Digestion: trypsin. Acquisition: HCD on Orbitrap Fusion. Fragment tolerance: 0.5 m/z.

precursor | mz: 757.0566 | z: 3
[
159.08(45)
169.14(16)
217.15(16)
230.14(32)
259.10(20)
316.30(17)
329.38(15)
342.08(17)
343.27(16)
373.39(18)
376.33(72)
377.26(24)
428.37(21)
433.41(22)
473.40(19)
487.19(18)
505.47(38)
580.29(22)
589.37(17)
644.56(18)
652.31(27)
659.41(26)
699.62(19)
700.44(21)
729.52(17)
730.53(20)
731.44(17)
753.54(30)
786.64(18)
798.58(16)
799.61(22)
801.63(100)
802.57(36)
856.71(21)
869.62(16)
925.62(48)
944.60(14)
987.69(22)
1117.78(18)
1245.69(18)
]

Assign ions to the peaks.
mz,ion
376.33,y1+
505.47,y2+
753.54,y4+
925.62,y6+
659.41,b4+
730.53,b5+
801.63,b6+
987.69,b7+
1245.69,b9+
159.08,imm(W)
377.26,y1+ M+1
802.57,b6+ M+1

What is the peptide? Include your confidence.
(+229.16)-PNFAAAWEEVGDTFEK(+229.16)
Conf.: 0.99